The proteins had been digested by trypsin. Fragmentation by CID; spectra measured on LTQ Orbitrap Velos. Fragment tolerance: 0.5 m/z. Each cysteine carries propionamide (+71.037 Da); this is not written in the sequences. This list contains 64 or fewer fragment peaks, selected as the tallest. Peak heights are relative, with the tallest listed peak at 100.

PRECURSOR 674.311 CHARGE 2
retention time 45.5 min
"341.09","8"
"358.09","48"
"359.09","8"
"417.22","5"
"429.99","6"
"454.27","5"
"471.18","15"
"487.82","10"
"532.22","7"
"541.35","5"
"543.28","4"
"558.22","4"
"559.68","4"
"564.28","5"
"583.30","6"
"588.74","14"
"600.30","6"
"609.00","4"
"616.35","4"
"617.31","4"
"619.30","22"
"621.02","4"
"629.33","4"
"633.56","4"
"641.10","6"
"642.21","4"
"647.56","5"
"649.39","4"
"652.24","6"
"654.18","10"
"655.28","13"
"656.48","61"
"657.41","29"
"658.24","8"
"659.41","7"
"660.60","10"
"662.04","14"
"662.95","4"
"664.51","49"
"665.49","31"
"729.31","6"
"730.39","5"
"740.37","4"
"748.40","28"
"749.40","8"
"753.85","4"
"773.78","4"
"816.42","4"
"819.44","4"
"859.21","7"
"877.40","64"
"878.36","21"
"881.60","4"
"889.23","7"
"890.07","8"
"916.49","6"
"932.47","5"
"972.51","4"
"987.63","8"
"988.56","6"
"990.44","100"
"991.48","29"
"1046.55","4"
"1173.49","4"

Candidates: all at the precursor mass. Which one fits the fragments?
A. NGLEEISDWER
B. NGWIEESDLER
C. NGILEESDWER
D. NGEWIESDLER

Answer: B (NGWIEESDLER).

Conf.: 0.99
Labelled peaks: 990.44 is y8+, 877.40 is y7+, 358.09 is b3+, 991.48 is y8+ iso1, 748.40 is y6+, 619.30 is y5+, 878.36 is y7+ iso1, 471.18 is b4+, 588.74 is y9++, 749.40 is y6+ iso1, 341.09 is b3-NH3+, 359.09 is b3+ iso1, 532.22 is y4+, 729.31 is b6+, 600.30 is b5+, 583.30 is b5-NH3+, 454.27 is b4-NH3+, 417.22 is y3+, 816.42 is b7+, 972.51 is y8-H2O+, 1173.49 is b10+